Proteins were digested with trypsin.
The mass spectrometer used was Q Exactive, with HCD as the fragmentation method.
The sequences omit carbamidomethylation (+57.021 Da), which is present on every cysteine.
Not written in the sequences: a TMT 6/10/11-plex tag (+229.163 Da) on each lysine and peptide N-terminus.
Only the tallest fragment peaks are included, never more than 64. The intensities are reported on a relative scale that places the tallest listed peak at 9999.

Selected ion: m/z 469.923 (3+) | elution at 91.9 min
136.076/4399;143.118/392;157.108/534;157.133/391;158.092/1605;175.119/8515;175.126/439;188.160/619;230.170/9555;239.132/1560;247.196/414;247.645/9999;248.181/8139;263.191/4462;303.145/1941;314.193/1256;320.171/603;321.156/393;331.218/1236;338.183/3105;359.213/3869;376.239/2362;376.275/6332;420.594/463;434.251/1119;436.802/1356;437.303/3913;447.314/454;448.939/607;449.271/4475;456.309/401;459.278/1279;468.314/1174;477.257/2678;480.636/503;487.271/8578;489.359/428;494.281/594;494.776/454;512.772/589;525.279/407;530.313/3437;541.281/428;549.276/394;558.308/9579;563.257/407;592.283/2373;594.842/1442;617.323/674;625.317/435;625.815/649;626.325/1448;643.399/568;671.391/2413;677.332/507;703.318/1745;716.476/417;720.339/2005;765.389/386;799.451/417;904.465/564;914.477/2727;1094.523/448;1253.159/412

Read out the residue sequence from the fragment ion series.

Precursor m/z 469.923 at 3+ works out to 1406.747 Da neutral mass.

From the C-terminus, the y series, with water plus one proton (19.018) as its origin:
y1 175.119: +156.101 = R
y2 331.218: +156.099 = R
y3 494.281: +163.063 = Y
Last y ion to MH+: 913.47 = a gap, not read here

The b ladder begins at 1.007 (a proton) and is read from the N-terminus:
b1 359.213: +358.206 = E with the terminal +229.16
b2 487.271: +128.058 = Q
b3 558.308: +71.037 = A
b4 671.391: +113.083 = L/I
b5 799.451: +128.060 = Q
b6 914.477: +115.026 = D
Subtract the last b ion from the whole peptide (MH+, less water): 475.27 = a gap, not read here

The spectrum matches EQALQDYRR, whose calculated mass is 1406.747 Da. The mass differences alone cannot distinguish L from I.

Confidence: 0.99
Peak identities: y1 175.119; y2 331.218; y3 494.281; y3 2+ 247.645; y8 2+ 525.279; b1 359.213; b2 487.271; b3 558.308; b4 671.391; b5 799.451; b6 914.477; b8 2+ 617.323; y1-H2O 157.108; y1-NH3 158.092; y2-NH3 314.193; y3-NH3 477.257; y3-NH3 2+ 239.132; y4-NH3 592.283; y5-NH3 720.339; y7-NH3 904.465; b3-NH3 541.281; a2 459.278; a3 530.313; a4 643.399; int(YR) 320.171; int(QDYR) 563.257; imm(Y) 136.076; whole tag 230.170